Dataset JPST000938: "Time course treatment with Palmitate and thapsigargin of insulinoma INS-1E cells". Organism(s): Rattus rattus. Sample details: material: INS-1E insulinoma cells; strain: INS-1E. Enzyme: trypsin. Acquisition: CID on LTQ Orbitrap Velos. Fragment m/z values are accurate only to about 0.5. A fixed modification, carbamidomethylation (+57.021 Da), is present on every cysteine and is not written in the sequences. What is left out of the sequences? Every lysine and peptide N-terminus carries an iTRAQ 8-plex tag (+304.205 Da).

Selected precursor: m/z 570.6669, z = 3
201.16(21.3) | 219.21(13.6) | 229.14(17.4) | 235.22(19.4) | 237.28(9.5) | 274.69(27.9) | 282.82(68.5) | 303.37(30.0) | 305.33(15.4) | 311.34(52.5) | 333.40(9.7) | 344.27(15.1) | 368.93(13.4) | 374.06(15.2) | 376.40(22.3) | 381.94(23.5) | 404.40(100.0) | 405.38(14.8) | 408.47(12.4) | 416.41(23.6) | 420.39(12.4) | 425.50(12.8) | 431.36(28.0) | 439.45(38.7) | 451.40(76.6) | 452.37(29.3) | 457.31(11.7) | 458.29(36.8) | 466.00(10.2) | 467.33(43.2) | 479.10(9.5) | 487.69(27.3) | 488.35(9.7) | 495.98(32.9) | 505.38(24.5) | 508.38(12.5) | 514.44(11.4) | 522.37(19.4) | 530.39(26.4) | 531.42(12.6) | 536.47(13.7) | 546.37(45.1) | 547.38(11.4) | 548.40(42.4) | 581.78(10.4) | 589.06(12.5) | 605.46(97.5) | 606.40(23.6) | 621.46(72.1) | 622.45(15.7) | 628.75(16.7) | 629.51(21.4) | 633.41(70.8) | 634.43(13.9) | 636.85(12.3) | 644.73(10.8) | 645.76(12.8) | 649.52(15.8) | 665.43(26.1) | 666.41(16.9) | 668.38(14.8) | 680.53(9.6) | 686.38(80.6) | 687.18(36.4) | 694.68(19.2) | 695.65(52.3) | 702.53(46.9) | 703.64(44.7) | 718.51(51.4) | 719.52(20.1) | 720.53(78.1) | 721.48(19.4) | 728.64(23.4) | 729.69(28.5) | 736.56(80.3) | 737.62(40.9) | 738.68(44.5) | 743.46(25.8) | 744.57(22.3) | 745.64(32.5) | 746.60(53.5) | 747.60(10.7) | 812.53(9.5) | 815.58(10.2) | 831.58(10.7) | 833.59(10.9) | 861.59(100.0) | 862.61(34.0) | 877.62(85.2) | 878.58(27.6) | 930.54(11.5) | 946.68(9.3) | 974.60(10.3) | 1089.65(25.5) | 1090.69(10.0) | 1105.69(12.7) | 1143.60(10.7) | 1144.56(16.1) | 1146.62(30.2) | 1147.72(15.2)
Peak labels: y1 +K 451.40; y2^2 +P(ox) 282.82; y3 +G 621.46; y3^2 311.34; y4 +D 736.56; y4^2 368.93; y5^2 +L 425.50; b1 +V 404.40; b2 +T 505.38; b3 +Q 633.41; b4 +L 746.60; b5 +D 861.59; b5^2 431.36; b6 +L 974.60; b7 +D 1089.65; b8 +G 1146.62; a1 376.40; a3 605.46; b1 13C 405.38; y1 13C 452.37; y3 13C 622.45; b3 13C 634.43; y4 13C 737.62; b4 13C 747.60; b5 13C 862.61; b7 13C 1090.69; b8 13C 1147.72
Top candidate: VTQLDLDGP(ox)K
Probability: 30%
Other candidates: nothing close
Neutral mass: 1708.979 Da